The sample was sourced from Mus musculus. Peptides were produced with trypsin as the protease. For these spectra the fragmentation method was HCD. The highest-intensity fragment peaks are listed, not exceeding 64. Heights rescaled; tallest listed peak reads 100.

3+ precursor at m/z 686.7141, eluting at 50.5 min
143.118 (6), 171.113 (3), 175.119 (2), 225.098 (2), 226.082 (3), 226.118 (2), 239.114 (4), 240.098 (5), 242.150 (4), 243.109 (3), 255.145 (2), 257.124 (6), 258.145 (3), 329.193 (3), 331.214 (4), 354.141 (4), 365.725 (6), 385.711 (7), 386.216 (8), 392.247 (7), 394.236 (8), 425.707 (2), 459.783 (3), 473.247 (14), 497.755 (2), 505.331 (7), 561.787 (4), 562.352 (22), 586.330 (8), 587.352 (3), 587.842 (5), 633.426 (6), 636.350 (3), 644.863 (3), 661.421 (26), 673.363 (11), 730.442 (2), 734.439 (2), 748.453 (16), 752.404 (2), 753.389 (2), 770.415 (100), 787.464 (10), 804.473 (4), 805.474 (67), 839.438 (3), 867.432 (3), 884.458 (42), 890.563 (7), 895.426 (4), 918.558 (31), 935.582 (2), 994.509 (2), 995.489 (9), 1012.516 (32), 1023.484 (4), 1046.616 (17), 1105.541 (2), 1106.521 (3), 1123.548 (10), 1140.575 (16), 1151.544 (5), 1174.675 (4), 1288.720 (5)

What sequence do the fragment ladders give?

The 3+ precursor ion, m/z 686.7141, has neutral mass 2057.120 Da.

y ions read from the C-terminal end; the starting point is water plus a proton (19.018):
y1 175.119: +156.101 = R
y3 329.193: +154.074 = possibly G + P
y4 386.216: +57.023 = G
y5 473.247: +87.031 = S
y6 586.330: +113.083 = L/I
y7 673.363: +87.033 = S
y8 770.415: +97.052 = P
y9 884.458: +114.043 = N
y10 1012.516: +128.058 = Q
y11 1140.575: +128.059 = Q
Mass difference, last y ion to MH+: 917.55 = a gap, not read here

b series, read from the N-terminus, beginning at a proton (1.007):
b1 392.247: +391.240 = S with the terminal +304.21
b2 505.331: +113.084 = L/I
b3 562.352: +57.021 = G
b4 661.421: +99.069 = V
b5 748.453: +87.032 = S
b6 805.474: +57.021 = G
b7 918.558: +113.084 = L/I
b8 1046.616: +128.058 = Q
b9 1174.675: +128.059 = Q
b10 1288.720: +114.045 = N

Result: (tmtpro)-SLGVSGLQQNPSLSG[gap 154.074]R, incomplete where a mass is shown. Any L could be I.

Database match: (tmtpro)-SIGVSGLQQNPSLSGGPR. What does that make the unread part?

154.074 = GP (calculated 154.074)
Calculated mass 2057.119 Da; observed 2057.120 Da.

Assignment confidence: 0.99
Marked peaks: internal-IG-CO 143.118, internal-IG 171.113, y1 175.119, internal-LQ 242.150, internal-QN 243.109, y2-NH3 255.145, internal-QQ 257.124, internal-SGL 258.145, y3 329.193, y8++ 385.711, y4 386.216, b1 392.247, y5 473.247, y10-H2O++ 497.755, b2 505.331, y11-H2O++ 561.787, b3 562.352, y6 586.330, a4 633.426, b4 661.421, y7 673.363, b5-H2O 730.442, b5 748.453, y8-H2O 752.404, y8-NH3 753.389, y8 770.415, b6-H2O 787.464, b6 805.474, y9-NH3 867.432, y9 884.458, a7 890.563, b7 918.558, y10-H2O 994.509, y10-NH3 995.489, y10 1012.516, b8 1046.616, y11-NH3 1123.548, y11 1140.575, b9 1174.675, b10 1288.720